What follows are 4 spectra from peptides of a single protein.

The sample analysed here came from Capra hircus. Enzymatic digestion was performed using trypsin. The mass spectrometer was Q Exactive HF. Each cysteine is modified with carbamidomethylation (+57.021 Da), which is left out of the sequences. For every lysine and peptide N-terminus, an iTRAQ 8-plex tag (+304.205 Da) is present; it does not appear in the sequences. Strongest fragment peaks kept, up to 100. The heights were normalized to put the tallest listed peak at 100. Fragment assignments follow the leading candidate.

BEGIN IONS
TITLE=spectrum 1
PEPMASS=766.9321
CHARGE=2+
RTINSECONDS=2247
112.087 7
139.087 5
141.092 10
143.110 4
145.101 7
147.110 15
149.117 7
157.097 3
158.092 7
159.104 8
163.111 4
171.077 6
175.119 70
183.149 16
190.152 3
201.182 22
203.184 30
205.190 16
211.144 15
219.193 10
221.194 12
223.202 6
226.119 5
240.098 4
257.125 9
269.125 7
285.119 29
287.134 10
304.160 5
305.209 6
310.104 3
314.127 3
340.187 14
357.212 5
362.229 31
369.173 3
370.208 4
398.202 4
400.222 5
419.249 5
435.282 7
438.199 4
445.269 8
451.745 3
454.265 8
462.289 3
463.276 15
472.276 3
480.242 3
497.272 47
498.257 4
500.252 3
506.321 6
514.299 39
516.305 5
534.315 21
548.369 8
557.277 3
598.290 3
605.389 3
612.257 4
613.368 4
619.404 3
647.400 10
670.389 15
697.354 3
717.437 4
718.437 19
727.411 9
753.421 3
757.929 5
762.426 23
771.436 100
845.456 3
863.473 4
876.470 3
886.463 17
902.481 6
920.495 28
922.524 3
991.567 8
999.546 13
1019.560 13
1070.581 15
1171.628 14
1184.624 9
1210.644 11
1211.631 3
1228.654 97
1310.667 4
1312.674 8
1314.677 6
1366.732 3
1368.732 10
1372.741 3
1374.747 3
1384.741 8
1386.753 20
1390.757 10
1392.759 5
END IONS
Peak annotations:
y1+ +R: 175.119
y2+ +E: 304.160
y4+ +PL: 514.299
y5+ +V: 613.368
y6+ +G: 670.389
y7+ +T: 771.436
y8+ +D: 886.463
y9+ +L: 999.546
y10+ +A: 1070.581
y11+ +T: 1171.628
b1+ +G: 362.229
b2+ +T: 463.276
b3+ +A: 534.315
b4+ +L: 647.400
b5+ +D: 762.426
b6+ +T: 863.473
b7+ +G: 920.495
b8+ +V: 1019.560
y1-NH3+: 158.092
y2-NH3+: 287.134
y3-NH3+: 400.222
y4-NH3+: 497.272
y7-H2O+: 753.421
b2-H2O+: 445.269
b3-H2O+: 516.305
b6-H2O+: 845.456
b7-H2O+: 902.481
a2+: 435.282
a3+: 506.321
a4+: 619.404
a8+: 991.567
parent-H2O++: 757.929
int. GV: 157.097
int. PL-CO: 183.149
int. PL: 211.144
int. PLE: 340.187
immonium R-NH3: 112.087
tag ion: 305.209
ID: GTALDTGVPLER
Conf.: 0.99

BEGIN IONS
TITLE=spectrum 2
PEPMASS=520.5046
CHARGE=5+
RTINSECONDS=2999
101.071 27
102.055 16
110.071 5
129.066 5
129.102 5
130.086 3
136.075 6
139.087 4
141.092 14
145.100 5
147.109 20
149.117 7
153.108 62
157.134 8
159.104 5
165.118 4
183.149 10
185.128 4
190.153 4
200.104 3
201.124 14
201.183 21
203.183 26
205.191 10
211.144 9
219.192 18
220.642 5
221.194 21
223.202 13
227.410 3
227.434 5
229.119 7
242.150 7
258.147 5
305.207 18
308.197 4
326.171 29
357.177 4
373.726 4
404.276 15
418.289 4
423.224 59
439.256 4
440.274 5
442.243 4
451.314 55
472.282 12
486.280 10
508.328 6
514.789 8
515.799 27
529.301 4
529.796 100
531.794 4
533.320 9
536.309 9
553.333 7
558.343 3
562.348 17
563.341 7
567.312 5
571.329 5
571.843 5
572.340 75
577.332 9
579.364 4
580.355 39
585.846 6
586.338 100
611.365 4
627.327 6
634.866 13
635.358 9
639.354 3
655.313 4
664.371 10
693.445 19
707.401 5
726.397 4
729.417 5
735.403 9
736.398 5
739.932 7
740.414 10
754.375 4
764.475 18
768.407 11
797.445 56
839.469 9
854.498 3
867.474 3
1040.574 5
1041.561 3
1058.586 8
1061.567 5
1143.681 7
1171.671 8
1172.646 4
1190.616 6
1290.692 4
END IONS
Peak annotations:
y1+ +K: 451.314
y2+ +E: 580.355
y3+ +L: 693.445
y4+ +A: 764.475
b1+ +V: 404.276
b2+ +E: 533.320
b4++ +GR: 373.726
b7++ +PGA: 486.280
b8+ +S: 1058.586
b8++: 529.796
b9+ +L: 1171.671
b9++: 586.338
b10++ +P: 634.866
b12++ +PL: 739.932
b13++ +D: 797.445
b3-H2O+: 572.340
b4-NH3+: 729.417
b6-NH3++: 442.243
b8-H2O+: 1040.574
b8-NH3+: 1041.561
b9-H2O++: 577.332
a3+: 562.348
a9+: 1143.681
int. GA: 129.066
int. AL-CO: 157.134
int. LP-CO: 183.149
int. AL: 185.128
int. QA: 200.104
int. SL: 201.124
int. LP: 211.144
int. LD: 229.119
int. LQ: 242.150
int. LPP: 308.197
int. PLD: 326.171
int. DLQ: 357.177
int. PPLD: 423.224
int. PLDL: 439.256
int. PPLDL: 536.309
int. PLDLQ: 567.312
immonium Q: 101.071
immonium E: 102.055
ID: VEGRPGASLPPLDLQALEK
Conf.: 0.99

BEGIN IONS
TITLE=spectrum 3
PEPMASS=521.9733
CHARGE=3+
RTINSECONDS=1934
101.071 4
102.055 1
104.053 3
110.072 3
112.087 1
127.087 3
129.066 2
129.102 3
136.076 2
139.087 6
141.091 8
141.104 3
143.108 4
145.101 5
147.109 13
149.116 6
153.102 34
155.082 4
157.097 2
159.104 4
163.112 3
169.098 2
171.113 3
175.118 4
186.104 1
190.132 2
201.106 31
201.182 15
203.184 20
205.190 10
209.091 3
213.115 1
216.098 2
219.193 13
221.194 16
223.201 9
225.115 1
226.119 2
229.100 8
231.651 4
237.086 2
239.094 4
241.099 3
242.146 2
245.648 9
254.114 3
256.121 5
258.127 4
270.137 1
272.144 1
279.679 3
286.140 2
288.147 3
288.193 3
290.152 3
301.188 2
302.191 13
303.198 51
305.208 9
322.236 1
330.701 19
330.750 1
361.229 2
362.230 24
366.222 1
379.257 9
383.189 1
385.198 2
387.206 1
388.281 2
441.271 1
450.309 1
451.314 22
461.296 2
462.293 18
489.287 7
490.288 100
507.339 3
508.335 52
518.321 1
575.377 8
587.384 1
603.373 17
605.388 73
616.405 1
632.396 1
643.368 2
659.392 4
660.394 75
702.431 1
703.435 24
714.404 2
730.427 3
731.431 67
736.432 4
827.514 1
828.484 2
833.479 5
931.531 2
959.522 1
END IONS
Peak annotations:
y1+ +K: 451.314
y2+ +G: 508.335
y3+ +P: 605.388
y3++: 303.198
y4+ +M: 736.432
y5+ +P: 833.479
b1+ +G: 362.230
b2+ +Q: 490.288
b3+ +I: 603.373
b4+ +G: 660.394
b5+ +A: 731.431
b6+ +P: 828.484
b7+ +M: 959.522
b4-NH3+: 643.368
b5-NH3+: 714.404
a2+: 462.293
a3+: 575.377
a4+: 632.396
a5+: 703.435
a7+: 931.531
int. PG-CO: 127.087
int. GA: 129.066
int. PG: 155.082
int. AP: 169.098
int. IG: 171.113
int. PM-CO: 201.106
int. GAP: 226.119
int. PM: 229.100
int. QI: 242.146
immonium Q: 101.071
immonium M: 104.053
tag ion: 305.208
ID: GQIGAPMPGK
Conf.: 0.99

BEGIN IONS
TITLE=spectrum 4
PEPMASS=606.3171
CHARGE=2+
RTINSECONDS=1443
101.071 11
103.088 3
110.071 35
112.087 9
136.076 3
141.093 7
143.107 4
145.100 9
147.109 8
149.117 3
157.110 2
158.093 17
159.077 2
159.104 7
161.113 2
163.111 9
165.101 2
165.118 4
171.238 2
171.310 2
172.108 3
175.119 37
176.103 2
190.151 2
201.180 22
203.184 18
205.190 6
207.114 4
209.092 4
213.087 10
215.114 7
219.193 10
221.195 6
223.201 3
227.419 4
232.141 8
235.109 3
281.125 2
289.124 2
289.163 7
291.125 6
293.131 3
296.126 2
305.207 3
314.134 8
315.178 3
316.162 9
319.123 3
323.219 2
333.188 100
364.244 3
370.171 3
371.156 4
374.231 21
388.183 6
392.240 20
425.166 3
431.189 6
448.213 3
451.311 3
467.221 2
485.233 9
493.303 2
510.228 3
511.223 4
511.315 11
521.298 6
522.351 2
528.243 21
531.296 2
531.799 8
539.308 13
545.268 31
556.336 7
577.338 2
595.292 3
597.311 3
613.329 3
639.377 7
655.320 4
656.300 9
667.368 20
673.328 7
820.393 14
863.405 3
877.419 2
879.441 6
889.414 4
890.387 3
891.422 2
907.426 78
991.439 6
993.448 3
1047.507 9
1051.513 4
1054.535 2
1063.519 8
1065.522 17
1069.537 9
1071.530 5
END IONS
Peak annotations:
y1+ +R: 175.119
y2+ +G: 232.141
y3+ +T: 333.188
y4+ +D: 448.213
y5+ +P: 545.268
y6+ +Q: 673.328
y7+ +F: 820.393
b1+ +S: 392.240
b2+ +F: 539.308
b3+ +Q: 667.368
b5+ +PD: 879.441
y1-NH3+: 158.093
y2-NH3+: 215.114
y3-H2O+: 315.178
y3-NH3+: 316.162
y4-NH3+: 431.189
y5-NH3+: 528.243
y6-H2O+: 655.320
y6-NH3+: 656.300
b2-H2O+: 521.298
a1+: 364.244
a2+: 511.315
a3+: 639.377
parent-H2O++: 597.311
int. TG: 159.077
int. PD: 213.087
int. PDT: 314.134
int. PDTG: 371.156
immonium Q: 101.071
immonium R-NH3: 112.087
ID: SFQPDTGR
Conf.: 0.99

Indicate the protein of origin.
Pyruvate carboxylase (PC, A0A8C2RKU1).

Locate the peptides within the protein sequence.
SFQPDTGR (419-426), GTALDTGVPLER (852-863), VEGRPGASLPPLDLQALEK (1007-1025), GQIGAPMPGK (1143-1152).

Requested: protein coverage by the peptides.
Covered: 49 of 1211 residues = 4%.